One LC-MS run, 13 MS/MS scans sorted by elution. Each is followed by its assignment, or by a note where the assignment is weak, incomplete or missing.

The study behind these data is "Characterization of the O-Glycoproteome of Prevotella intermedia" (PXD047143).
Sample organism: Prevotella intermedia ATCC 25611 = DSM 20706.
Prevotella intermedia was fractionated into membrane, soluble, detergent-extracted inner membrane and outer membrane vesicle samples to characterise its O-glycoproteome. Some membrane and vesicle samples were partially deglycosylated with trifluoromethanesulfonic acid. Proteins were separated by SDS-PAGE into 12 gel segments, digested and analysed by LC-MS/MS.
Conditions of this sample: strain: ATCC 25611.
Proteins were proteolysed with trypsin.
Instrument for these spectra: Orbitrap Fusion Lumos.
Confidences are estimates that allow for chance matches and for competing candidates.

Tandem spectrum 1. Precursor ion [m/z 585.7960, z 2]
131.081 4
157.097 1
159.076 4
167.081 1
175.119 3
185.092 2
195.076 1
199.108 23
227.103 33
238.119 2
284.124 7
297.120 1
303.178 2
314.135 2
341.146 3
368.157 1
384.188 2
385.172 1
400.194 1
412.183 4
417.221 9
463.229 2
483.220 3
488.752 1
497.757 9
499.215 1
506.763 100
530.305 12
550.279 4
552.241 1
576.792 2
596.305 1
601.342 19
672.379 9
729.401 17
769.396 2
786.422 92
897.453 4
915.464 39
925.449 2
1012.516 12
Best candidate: ASPEGGAALNQR
Match confidence: very strong
Calculated mass: 1169.5789 Da
Precursor mass error: -1.2 ppm
Measured neutral mass: 1169.577 Da
Annotation: 175.119 is y1, 303.178 is y2, 417.221 is y3, 530.305 is y4, 601.342 is y5, 672.379 is y6, 729.401 is y7, 786.422 is y8, 915.464 is y9, 1012.516 is y10, 506.763 is y10^2+, 550.279 is y11^2+, 159.076 is b2, 385.172 is b4, 499.215 is b6, 400.194 is y3-NH3, 769.396 is y8-NH3, 897.453 is y9-H2O, 497.757 is y10-H2O^2+, 238.119 is b3-H2O, 552.241 is b7-H2O, 131.081 is a2, 576.792 is parent-H2O^2+, 157.097 is int. SP-CO, 167.081 is int. SP-H2O, 185.092 is int. SP, 199.108 is int. PE-CO, 227.103 is int. PE, 284.124 is int. PEG, 314.135 is int. SPE, 341.146 is int. PEGG, 412.183 is int. PEGGA, 483.220 is int. PEGGAA

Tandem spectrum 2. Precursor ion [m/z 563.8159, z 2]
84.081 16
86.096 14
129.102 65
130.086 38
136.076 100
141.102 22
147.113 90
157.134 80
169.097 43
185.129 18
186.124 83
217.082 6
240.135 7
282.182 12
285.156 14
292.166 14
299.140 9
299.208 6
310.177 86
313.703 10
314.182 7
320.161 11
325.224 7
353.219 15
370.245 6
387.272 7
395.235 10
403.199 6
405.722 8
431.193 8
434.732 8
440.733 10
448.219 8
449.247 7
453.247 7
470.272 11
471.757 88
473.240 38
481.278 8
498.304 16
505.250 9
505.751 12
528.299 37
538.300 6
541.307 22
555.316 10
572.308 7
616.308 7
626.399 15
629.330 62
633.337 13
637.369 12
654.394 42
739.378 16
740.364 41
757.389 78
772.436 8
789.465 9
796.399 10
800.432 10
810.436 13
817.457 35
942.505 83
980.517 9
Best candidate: ALK(cam)QGVYYK
Match confidence: strong
Calculated mass: 1125.6182 Da
Precursor mass error: -0.9 ppm
Measured neutral mass: 1125.617 Da
Annotation: 147.113 is y1, 310.177 is y2, 473.240 is y3, 572.308 is y4, 629.330 is y5, 757.389 is y6, 942.505 is y7, 471.757 is y7^2+, 528.299 is y8^2+, 185.129 is b2, 370.245 is b3, 498.304 is b4, 654.394 is b6, 817.457 is b7, 980.517 is b8, 129.102 is y1-H2O, 130.086 is y1-NH3, 292.166 is y2-H2O, 740.364 is y6-NH3, 353.219 is b3-NH3, 481.278 is b4-NH3, 538.300 is b5-NH3, 637.369 is b6-NH3, 800.432 is b7-NH3, 157.134 is a2, 626.399 is a6, 789.465 is a7, 285.156 is int. QGV, 299.208 is int. LK(cam), 314.182 is int. K(cam)Q, 320.161 is int. GVY, 448.219 is int. QGVY, 470.272 is int. K(cam)QGV, 84.081 is immonium K-NH3, 86.096 is immonium L/I, 136.076 is immonium Y

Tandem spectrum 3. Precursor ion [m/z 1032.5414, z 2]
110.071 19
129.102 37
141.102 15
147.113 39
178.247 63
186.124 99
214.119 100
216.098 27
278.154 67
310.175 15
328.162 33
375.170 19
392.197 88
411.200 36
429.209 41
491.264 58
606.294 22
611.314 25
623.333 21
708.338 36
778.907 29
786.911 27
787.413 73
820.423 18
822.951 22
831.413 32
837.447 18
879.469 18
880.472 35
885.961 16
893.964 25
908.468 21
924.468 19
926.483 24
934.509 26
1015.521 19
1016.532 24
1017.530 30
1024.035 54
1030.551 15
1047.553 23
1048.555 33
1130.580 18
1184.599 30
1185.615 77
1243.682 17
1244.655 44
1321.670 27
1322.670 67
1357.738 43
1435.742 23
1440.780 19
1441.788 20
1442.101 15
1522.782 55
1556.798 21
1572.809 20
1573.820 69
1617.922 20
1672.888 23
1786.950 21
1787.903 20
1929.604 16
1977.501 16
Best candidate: NVNTLSLHHNLLTDVNMK selected as M+1
Match confidence: very strong
Calculated mass: 2062.0630 Da
Measured neutral mass: 2063.068 Da (M+1 peak)
Annotation: 147.113 is y1, 278.154 is y2, 392.197 is y3, 491.264 is y4, 606.294 is y5, 820.423 is y7, 1047.553 is y9, 1184.599 is y10, 1321.670 is y11, 214.119 is b2, 328.162 is b3, 429.209 is b4, 879.469 is b8, 1016.532 is b9, 1130.580 is b10, 1572.809 is b14, 786.911 is b14^2+, 129.102 is y1-H2O, 375.170 is y3-NH3, 411.200 is b4-H2O, 611.314 is b6-H2O, 186.124 is a2, 216.098 is int. NT, 110.071 is immonium H, 787.413 is b14^2+ isotope, 880.472 is b8 isotope, 1017.530 is b9 isotope, 1048.555 is y9 isotope, 1322.670 is y11 isotope, 1573.820 is b14 isotope

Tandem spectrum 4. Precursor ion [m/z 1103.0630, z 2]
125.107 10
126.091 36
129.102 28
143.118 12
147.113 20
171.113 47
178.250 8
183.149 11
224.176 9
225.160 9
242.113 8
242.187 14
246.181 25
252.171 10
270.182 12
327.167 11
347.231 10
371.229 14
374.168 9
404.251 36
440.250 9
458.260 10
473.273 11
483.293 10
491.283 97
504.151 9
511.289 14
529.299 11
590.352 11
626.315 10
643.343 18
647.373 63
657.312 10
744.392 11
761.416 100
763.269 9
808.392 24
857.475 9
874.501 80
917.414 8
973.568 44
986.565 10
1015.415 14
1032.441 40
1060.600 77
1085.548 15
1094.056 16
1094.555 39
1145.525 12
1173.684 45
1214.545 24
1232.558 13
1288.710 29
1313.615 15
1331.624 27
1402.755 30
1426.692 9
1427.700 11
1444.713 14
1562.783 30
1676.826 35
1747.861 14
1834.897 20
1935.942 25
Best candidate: (ac)-KVTSANC(cam)NDLSVINGVSGTVK
Match confidence: strong
Calculated mass: 2204.1107 Da
Precursor mass error: +0.3 ppm
Measured neutral mass: 2204.111 Da
Annotation: 147.113 is y1, 246.181 is y2, 347.231 is y3, 404.251 is y4, 491.283 is y5, 590.352 is y6, 647.373 is y7, 761.416 is y8, 874.501 is y9, 973.568 is y10, 1060.600 is y11, 1173.684 is y12, 1288.710 is y13, 1402.755 is y14, 1562.783 is y15, 1676.826 is y16, 1747.861 is y17, 1834.897 is y18, 1935.942 is y19, 171.113 is b1, 270.182 is b2, 371.229 is b3, 458.260 is b4, 529.299 is b5, 643.343 is b6, 917.414 is b8, 1032.441 is b9, 1145.525 is b10, 1232.558 is b11, 1331.624 is b12, 1444.713 is b13, 808.392 is b15^2+, 129.102 is y1-H2O, 473.273 is y5-H2O, 744.392 is y8-NH3, 857.475 is y9-NH3, 252.171 is b2-H2O, 440.250 is b4-H2O, 511.289 is b5-H2O, 626.315 is b6-NH3, 1015.415 is b9-NH3, 1214.545 is b11-H2O, 1313.615 is b12-H2O, 657.312 is b12-H2O^2+, 1426.692 is b13-H2O, 143.118 is a1, 242.187 is a2, 1094.056 is parent-H2O^2+, 1094.555 is parent-NH3^2+, 374.168 is int. TSAN, 504.151 is int. NC(cam)ND, 1427.700 is b13-H2O isotope

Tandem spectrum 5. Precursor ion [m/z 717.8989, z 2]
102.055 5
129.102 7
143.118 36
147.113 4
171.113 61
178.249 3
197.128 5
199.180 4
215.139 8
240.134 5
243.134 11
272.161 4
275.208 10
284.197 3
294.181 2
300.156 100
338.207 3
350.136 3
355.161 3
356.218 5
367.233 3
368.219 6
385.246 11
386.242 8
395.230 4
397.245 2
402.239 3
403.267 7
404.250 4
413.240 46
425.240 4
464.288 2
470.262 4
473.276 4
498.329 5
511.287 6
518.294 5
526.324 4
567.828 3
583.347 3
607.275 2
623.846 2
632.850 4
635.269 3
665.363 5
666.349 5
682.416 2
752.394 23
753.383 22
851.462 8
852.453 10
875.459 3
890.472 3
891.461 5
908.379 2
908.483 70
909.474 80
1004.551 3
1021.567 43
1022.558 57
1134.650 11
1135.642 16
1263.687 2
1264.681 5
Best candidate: GLEIIGVSFDQKK selected as M+1
Match confidence: strong
Calculated mass: 1432.7926 Da
Measured neutral mass: 1433.783 Da (M+1 peak)
Annotation: 147.113 is y1, 275.208 is y2, 403.267 is y3, 518.294 is y4, 665.363 is y5, 752.394 is y6, 851.462 is y7, 908.483 is y8, 1021.567 is y9, 511.287 is y9^2+, 1134.650 is y10, 567.828 is y10^2+, 1263.687 is y11, 171.113 is b2, 300.156 is b3, 413.240 is b4, 526.324 is b5, 583.347 is b6, 682.416 is b7, 129.102 is y1-H2O, 386.242 is y3-NH3, 890.472 is y8-H2O, 891.461 is y8-NH3, 1004.551 is y9-NH3, 395.230 is b4-H2O, 143.118 is a2, 272.161 is a3, 385.246 is a4, 498.329 is a5, 215.139 is int. LE-CO, 243.134 is int. LE, 284.197 is int. IIG, 338.207 is int. LEI-H2O, 350.136 is int. SFD, 356.218 is int. LEI, 102.055 is immonium E, 1264.681 is y11 isotope

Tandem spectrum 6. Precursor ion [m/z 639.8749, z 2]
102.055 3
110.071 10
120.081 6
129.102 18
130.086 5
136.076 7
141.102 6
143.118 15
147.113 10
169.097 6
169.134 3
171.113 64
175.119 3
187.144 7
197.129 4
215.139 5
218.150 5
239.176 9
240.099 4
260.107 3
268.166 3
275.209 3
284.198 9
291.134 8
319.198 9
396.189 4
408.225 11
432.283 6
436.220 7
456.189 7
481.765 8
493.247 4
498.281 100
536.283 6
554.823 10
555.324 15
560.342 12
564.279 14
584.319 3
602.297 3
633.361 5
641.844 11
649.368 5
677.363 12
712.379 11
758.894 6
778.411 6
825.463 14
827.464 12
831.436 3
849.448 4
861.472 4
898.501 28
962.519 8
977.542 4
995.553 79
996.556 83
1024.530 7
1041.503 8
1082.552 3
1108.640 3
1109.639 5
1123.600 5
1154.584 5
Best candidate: VALPAD(-h2o)GIGAITAK
Match confidence: strong
Calculated mass: 1277.7343 Da
Precursor mass error: +0.7 ppm
Measured neutral mass: 1277.735 Da
Annotation: 147.113 is y1, 218.150 is y2, 319.198 is y3, 432.283 is y4, 560.342 is y6, 827.464 is y9, 898.501 is y10, 995.553 is y11, 498.281 is y11^2+, 1108.640 is y12, 554.823 is y12^2+, 171.113 is b2, 284.198 is b3, 129.102 is y1-H2O, 130.086 is y1-NH3, 977.542 is y11-H2O, 143.118 is a2, 141.102 is int. PA-CO, 169.097 is int. PA, 187.144 is int. IT-CO, 197.129 is int. IT-H2O, 215.139 is int. IT, 436.220 is int. PAD(-h2o)GI, 996.556 is y11 isotope

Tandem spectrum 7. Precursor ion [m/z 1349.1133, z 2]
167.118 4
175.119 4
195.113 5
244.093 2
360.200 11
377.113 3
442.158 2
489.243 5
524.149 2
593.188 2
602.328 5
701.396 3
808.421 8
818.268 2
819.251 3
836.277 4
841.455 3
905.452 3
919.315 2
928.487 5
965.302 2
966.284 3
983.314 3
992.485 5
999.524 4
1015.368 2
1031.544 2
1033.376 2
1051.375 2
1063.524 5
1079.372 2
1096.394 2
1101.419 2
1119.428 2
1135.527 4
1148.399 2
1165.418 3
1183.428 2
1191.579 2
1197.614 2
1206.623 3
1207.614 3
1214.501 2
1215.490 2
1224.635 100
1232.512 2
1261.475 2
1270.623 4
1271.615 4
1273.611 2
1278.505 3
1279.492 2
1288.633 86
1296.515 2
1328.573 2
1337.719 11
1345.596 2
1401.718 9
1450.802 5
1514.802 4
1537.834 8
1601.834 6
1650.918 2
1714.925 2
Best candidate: NESEM(diox)NDMLSLIPQASGM(ox)VLEGQR
Match confidence: weak
Also possible: NESEMNDM(diox)LSLIPQASGM(ox)VLEGQR [very weak]
Measured neutral mass: 2696.212 Da
Annotation (top candidate): 175.119 is y1, 360.200 is y3, 489.243 is y4, 602.328 is y5, 701.396 is y6, 905.452 is y8, 992.485 is y9, 1063.524 is y10, 1191.579 is y11, 1288.633 is y12, 1401.718 is y13, 1514.802 is y14, 1601.834 is y15, 1714.925 is y16, 244.093 is b2, 983.314 is b8, 1096.394 is b9, 1183.428 is b10, 1296.515 is b11, 841.455 is y8-CH4SO, 928.487 is y9-CH4SO, 999.524 is y10-CH4SO, 1224.635 is y12-CH4SO, 1270.623 is y12-H2O, 1271.615 is y12-NH3, 1337.719 is y13-CH4SO, 1450.802 is y14-CH4SO, 1537.834 is y15-CH4SO, 1650.918 is y16-CH4SO, 442.158 is b4-H2O, 965.302 is b8-H2O, 966.284 is b8-NH3, 1079.372 is b9-NH3, 1165.418 is b10-H2O, 1278.505 is b11-H2O, 1279.492 is b11-NH3, 524.149 is int. M(diox)NDM

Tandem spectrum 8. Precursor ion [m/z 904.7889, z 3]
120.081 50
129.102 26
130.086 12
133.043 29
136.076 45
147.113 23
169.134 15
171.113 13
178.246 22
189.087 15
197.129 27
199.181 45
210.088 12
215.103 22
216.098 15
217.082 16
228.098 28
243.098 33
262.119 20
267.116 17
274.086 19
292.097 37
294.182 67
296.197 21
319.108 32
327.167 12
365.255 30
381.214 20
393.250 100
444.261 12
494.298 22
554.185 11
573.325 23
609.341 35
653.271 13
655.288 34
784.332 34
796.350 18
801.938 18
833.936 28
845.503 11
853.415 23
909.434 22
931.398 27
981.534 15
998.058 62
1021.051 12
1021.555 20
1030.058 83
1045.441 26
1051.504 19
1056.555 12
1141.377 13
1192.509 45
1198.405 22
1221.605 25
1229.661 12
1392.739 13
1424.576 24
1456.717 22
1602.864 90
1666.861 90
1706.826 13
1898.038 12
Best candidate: GSM(ox)FNTPPVVPIYTAM(diox)ENLRWIK
Match confidence: very weak
Also possible: GSM(ox)FNTPPVVPIYTAMENLRW(diox)IK [very weak]
Measured neutral mass: 2711.345 Da
Annotation (top candidate): 147.113 is y1, 1456.717 is y11, 1666.861 is y13, 833.936 is y13^2+, 981.534 is y16^2+, 1030.058 is y17^2+, 292.097 is b3, 129.102 is y1-H2O, 130.086 is y1-NH3, 1021.051 is y17-H2O^2+, 1021.555 is y17-NH3^2+, 228.098 is b3-CH4SO, 274.086 is b3-H2O, 294.182 is int. PPV, 296.197 is int. PVV, 393.250 is int. PPVV, 120.081 is immonium F, 136.076 is immonium Y

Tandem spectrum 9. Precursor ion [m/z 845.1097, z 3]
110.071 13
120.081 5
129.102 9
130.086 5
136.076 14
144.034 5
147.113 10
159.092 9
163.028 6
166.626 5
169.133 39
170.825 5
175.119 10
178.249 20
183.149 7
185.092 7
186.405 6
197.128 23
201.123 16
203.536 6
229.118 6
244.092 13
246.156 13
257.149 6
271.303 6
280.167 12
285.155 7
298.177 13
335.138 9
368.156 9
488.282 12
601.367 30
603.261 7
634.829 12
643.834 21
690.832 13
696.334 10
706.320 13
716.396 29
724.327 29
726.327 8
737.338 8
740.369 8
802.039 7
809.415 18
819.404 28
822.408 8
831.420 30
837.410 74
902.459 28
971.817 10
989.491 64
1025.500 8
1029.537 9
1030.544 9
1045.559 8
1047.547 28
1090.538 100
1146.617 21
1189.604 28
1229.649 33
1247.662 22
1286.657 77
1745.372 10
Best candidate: ENLSE(me)HLPIVTPVTSADDILEAR
Match confidence: strong
Calculated mass: 2532.3071 Da
Precursor mass error: +0.0 ppm
Measured neutral mass: 2532.307 Da
Annotation: 175.119 is y1, 246.156 is y2, 488.282 is y4, 601.367 is y5, 716.396 is y6, 831.420 is y7, 902.459 is y8, 989.491 is y9, 1090.538 is y10, 1189.604 is y11, 1286.657 is y12, 643.834 is y12^2+, 1045.559 is y19^2+, 244.092 is b2, 724.327 is b6, 837.410 is b7, 1047.547 is b9, 1146.617 is b10, 1247.662 is b11, 634.829 is y12-H2O^2+, 706.320 is b6-H2O, 819.404 is b7-H2O, 1029.537 is b9-H2O, 1229.649 is b11-H2O, 696.334 is a6, 809.415 is a7, 169.133 is int. PV-CO, 197.128 is int. PV, 201.123 is int. LS, 229.118 is int. DI, 280.167 is int. VTP-H2O, 298.177 is int. VTP, 368.156 is int. SE(me)H, 110.071 is immonium H, 1030.544 is b9-H2O isotope

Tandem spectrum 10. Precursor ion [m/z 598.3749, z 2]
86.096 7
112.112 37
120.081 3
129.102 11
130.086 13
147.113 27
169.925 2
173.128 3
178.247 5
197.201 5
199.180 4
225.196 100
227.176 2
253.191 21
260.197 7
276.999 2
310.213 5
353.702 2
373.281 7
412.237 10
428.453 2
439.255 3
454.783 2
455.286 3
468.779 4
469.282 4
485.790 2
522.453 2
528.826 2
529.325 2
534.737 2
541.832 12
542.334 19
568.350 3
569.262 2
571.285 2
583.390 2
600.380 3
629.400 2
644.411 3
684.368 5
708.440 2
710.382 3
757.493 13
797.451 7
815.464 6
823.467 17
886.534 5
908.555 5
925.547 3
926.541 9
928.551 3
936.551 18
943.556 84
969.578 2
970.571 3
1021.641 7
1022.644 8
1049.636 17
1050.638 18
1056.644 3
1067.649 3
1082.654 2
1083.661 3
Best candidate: (+26)-LLGEIRDLLK
Match confidence: weak
Measured neutral mass: 1194.735 Da
Annotation: 147.113 is y1, 260.197 is y2, 373.281 is y3, 644.411 is y5, 757.493 is y6, 886.534 is y7, 943.556 is y8, 1056.644 is y9, 528.826 is y9^2+, 253.191 is b2, 310.213 is b3, 439.255 is b4, 708.440 is b6, 823.467 is b7, 412.237 is b7^2+, 936.551 is b8, 468.779 is b8^2+, 1049.636 is b9, 129.102 is y1-H2O, 130.086 is y1-NH3, 925.547 is y8-H2O, 112.112 is a1, 225.196 is a2, 908.555 is a8, 1021.641 is a9, 199.180 is int. LL-CO, 227.176 is int. LL, 86.096 is immonium L/I, 469.282 is b8^2+ isotope, 529.325 is y9^2+ isotope, 1022.644 is a9 isotope, 1050.638 is b9 isotope

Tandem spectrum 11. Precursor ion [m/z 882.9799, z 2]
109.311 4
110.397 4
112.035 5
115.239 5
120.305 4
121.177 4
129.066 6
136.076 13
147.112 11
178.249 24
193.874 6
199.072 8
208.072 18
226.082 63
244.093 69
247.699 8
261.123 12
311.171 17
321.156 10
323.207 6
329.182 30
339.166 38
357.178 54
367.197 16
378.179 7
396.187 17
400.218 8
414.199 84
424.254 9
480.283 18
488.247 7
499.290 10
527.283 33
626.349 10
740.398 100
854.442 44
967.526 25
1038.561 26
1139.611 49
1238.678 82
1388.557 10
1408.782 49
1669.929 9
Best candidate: (ac)-NSIGIVTALNPYIGYK
Match confidence: strong
Calculated mass: 1763.9458 Da
Precursor mass error: -0.3 ppm
Measured neutral mass: 1763.945 Da
Annotation: 147.112 is y1, 367.197 is y3, 480.283 is y4, 740.398 is y6, 854.442 is y7, 967.526 is y8, 1038.561 is y9, 1139.611 is y10, 1238.678 is y11, 1408.782 is y13, 244.093 is b2, 357.178 is b3, 414.199 is b4, 527.283 is b5, 626.349 is b6, 226.082 is b2-H2O, 339.166 is b3-H2O, 396.187 is b4-H2O, 129.066 is a1, 329.182 is a3, 499.290 is a5, 261.123 is int. PY, 400.218 is int. TALN, 488.247 is int. LNPY, 136.076 is immonium Y

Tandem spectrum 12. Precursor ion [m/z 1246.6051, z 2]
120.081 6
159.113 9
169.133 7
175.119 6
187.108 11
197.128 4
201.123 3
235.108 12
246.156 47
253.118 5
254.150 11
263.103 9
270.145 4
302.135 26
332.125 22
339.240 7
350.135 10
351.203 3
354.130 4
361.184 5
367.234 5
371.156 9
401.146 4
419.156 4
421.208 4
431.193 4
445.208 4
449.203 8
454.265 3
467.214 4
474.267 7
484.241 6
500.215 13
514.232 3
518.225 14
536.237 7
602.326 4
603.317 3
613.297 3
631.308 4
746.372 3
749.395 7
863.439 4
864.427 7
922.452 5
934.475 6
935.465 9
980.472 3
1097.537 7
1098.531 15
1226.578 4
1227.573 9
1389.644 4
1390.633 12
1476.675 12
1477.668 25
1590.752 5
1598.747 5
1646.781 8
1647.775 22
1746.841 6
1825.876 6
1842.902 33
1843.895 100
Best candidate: SVDFSIPVGLSYEYAN(deam)FQLDAR
Match confidence: strong
Calculated mass: 2491.1907 Da
Precursor mass error: +2.0 ppm
Measured neutral mass: 2491.196 Da
Annotation: 175.119 is y1, 246.156 is y2, 361.184 is y3, 474.267 is y4, 602.326 is y5, 749.395 is y6, 864.427 is y7, 935.465 is y8, 1098.531 is y9, 1227.573 is y10, 1390.633 is y11, 1477.668 is y12, 1590.752 is y13, 1647.775 is y14, 1746.841 is y15, 1843.895 is y16, 922.452 is y16^2+, 187.108 is b2, 302.135 is b3, 449.203 is b4, 536.237 is b5, 746.372 is b7, 1825.876 is y16-H2O, 431.193 is b4-H2O, 518.225 is b5-H2O, 631.308 is b6-H2O, 159.113 is a2, 421.208 is a4, 169.133 is int. PV-CO, 197.128 is int. PV, 201.123 is int. SI, 235.108 is int. FS, 254.150 is int. PVG, 263.103 is int. DF, 332.125 is int. DFS-H2O, 350.135 is int. DFS, 367.234 is int. IPVG, 454.265 is int. PVGLS, 120.081 is immonium F

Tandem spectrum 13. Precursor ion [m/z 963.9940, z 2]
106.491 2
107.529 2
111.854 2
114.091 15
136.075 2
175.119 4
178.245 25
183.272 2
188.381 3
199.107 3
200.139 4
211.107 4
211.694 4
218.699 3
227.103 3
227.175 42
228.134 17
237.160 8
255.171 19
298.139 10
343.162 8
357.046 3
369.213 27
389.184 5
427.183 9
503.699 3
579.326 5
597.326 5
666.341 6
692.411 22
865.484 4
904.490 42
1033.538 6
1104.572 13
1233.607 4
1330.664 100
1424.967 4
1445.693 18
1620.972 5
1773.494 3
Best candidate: (ac)-VINLDPEAEPDIYGAIR
Match confidence: strong
Calculated mass: 1925.9735 Da
Precursor mass error: -0.0 ppm
Species: Prevotella intermedia
Measured neutral mass: 1925.973 Da
Annotation: 175.119 is y1, 579.326 is y5, 692.411 is y6, 904.490 is y8, 1033.538 is y9, 1104.572 is y10, 1233.607 is y11, 1330.664 is y12, 1445.693 is y13, 255.171 is b2, 369.213 is b3, 597.326 is b5, 237.160 is b2-H2O, 114.091 is a1, 227.175 is a2, 199.107 is int. PE-CO, 200.139 is int. IN-CO, 227.103 is int. PE, 228.134 is int. IN, 298.139 is int. PEA, 343.162 is int. NLD, 427.183 is int. PEAE, 136.075 is immonium Y